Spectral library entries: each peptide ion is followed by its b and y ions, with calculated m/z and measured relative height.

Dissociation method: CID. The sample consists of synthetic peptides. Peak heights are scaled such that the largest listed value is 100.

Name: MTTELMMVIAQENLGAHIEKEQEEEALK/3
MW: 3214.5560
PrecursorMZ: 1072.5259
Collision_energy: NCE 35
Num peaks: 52
359.68 1 y6^2
460.28 2 y4
463.19 2 b4
488.24 1 y8^2
552.28 5 y9^2
576.27 5 b5
589.32 2 y5
616.80 3 y10^2
673.35 5 y11^2
707.31 9 b6
718.36 4 y6
741.88 7 y12^2
777.39 11 y13^2
805.90 8 y14^2
838.35 5 b7
846.42 6 y7
862.45 7 y15^2
919.47 25 y16^2
935.95 5 b17^2
937.42 12 b8
975.46 17 y8
983.99 15 y17^2
992.49 5 b18^2
1048.02 25 y18^2
1050.50 21 b9
1057.01 6 b19^2
1083.54 28 y19^2
1103.56 5 y9
1121.54 9 b10
1140.08 100 y20^2
1185.58 3 b21^2
1189.61 59 y21^2
1232.60 6 y10
1249.60 3 b11
1255.13 63 y22^2
1314.13 4 b23^2
1320.65 60 y23^2
1345.68 5 y11
1377.20 7 y24^2
1378.64 12 b12
1441.72 3 y25^2
1443.17 8 b25^2
1478.69 5 b26^2
1482.74 5 y12
1492.68 12 b13
1535.23 5 b27^2
1542.77 5 y27^2
1553.78 2 y13
1605.77 2 b14
1610.80 2 y14
1662.79 1 b15
1870.89 2 b17

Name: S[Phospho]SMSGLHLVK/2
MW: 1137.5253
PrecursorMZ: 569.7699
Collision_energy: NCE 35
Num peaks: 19
246.18 100 y2
255.04 4 b2
333.72 3 y6^2
359.27 21 y3
377.23 2 y7^2
390.64 2 b7^2
442.75 73 y8^2
447.18 2 b8^2
473.11 6 b4
486.27 7 y9^2
496.32 48 y4
530.13 22 b5
609.41 6 y5
666.43 30 y6
753.46 48 y7
780.27 9 b7
884.50 16 y8
893.36 11 b8
992.43 33 b9

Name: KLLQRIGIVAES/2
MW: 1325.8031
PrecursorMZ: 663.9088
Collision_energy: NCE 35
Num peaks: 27
235.09 7 y2
242.19 3 b2
306.13 2 y3
355.27 2 b3
376.76 2 b6^2
405.20 7 y4
461.81 11 b8^2
483.33 6 b4
486.78 4 y9^2
511.35 46 b9^2
518.28 4 y5
543.32 5 y10^2
546.87 40 b10^2
575.30 11 y6
599.86 16 y11^2
611.39 100 b11^2
639.43 18 b5
688.39 2 y7
752.51 15 b6
809.54 12 b7
844.49 9 y8
922.62 18 b8
972.55 11 y9
1021.69 14 b9
1085.63 29 y10
1092.73 7 b10
1198.72 21 y11

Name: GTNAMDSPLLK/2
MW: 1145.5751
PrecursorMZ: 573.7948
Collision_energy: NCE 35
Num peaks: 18
260.20 7 y2
273.12 7 b3
344.16 35 b4
373.28 2 y3
470.33 28 y4
475.20 28 b5
494.76 42 y9^2
545.28 82 y10^2
557.37 36 y5
590.22 8 b6
672.39 91 y6
677.26 13 b7
774.31 2 b8
803.43 100 y7
874.47 22 y8
887.39 10 b9
988.51 7 y9
1000.48 24 b10

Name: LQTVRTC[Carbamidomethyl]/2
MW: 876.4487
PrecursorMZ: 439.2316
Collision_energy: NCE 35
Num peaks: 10
179.05 3 y1
242.15 44 b2
280.10 4 y2
343.20 7 b3
382.69 7 y6^2
535.27 10 y4
598.37 4 b5
636.31 100 y5
699.41 3 b6
764.37 1 y6

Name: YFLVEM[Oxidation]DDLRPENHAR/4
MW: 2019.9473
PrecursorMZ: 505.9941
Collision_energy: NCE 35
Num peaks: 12
311.14 86 b2
331.52 29 y8^3
424.22 29 b3
496.77 29 y8^2
497.26 43 y4
523.29 7 b4
554.29 7 y9^2
611.80 21 y10^2
619.97 57 y15^3
685.32 36 y11^2
749.84 100 y12^2
799.37 14 b6